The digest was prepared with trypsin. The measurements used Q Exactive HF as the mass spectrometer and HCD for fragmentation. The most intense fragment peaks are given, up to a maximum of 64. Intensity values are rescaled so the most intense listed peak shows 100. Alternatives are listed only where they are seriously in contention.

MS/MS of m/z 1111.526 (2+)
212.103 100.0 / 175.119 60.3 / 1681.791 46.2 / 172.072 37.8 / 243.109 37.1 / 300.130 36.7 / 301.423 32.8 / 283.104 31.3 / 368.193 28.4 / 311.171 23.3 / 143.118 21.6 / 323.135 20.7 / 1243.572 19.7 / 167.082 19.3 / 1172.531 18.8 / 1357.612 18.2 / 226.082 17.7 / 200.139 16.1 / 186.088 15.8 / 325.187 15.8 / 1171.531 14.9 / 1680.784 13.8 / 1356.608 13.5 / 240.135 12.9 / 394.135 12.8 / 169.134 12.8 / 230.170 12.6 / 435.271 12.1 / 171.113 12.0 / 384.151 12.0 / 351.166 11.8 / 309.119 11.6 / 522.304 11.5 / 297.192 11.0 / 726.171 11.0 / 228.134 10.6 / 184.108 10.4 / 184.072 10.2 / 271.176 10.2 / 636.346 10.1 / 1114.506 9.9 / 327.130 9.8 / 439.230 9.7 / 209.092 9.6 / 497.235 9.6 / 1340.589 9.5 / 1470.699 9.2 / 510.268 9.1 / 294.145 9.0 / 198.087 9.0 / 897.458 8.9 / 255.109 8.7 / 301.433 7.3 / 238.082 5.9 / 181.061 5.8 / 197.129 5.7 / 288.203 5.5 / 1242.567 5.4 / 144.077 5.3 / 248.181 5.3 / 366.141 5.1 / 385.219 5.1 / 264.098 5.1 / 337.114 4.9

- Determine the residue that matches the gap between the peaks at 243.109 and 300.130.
  Gap: 57.021 | Match: glycine (G) | Residue mass: 57.021

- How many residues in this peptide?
  Residues: 21.

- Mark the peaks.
  175.119 y1+ | 172.072 b2+ | 243.109 b3+ | 300.130 b4+ | 283.104 b4-NH3+ | 1172.531 y10+ isotope | 1357.612 y12+ isotope | 226.082 b3-NH3+ | 186.088 internal-GAG | 325.187 internal-PNI | 1171.531 y10+ | 1680.784 y15+ | 1356.608 y12+ | 435.271 y3+ | 522.304 y4+ | 271.176 y2-NH3+ | 636.346 y5+ | 1114.506 y9+ | 439.230 internal-PNIN | 510.268 internal-PNINA | 897.458 y7+ | 288.203 y2+ | 1242.567 y11+ | 144.077 a2+

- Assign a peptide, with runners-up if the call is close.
  NGAGLEPNINAGGC[Carbamidomethyl]NFNSFLR - 99%

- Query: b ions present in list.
  b2, b3 and b4.